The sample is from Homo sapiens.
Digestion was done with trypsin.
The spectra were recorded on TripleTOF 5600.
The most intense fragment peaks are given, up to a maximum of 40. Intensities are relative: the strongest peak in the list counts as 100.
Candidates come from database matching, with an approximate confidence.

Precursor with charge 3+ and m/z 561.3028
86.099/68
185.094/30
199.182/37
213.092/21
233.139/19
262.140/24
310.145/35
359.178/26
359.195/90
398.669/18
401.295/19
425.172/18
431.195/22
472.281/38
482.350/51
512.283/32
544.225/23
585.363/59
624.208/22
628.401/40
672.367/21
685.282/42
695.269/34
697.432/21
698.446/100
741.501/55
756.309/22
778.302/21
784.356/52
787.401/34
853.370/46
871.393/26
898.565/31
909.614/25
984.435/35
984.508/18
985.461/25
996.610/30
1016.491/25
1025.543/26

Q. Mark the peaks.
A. 262.140 (y(2)); 359.195 (y(3)); 472.281 (y(4)); 585.363 (y(5)); 698.446 (y(6)); 898.565 (y(8)); 213.092 (b(2)); 310.145 (b(3)); 425.172 (b(4)); 685.282 (b(6)); 784.356 (b(7)); 871.393 (b(8)); 853.370 (b(8)-H2O); 185.094 (a(2)); 86.099 (immonium L/I)

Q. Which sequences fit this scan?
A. DPPDPYVSLLLLPDK
Confidence in the match: almost certain

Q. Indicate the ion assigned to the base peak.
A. The signal at m/z 698.446 corresponds to y(6), namely the last 6 residues (LLLPDK), charge 1+.

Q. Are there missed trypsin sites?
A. No, none.

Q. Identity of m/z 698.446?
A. mz=698.446; ion=y(6); description=the last 6 residues (LLLPDK), charge 1+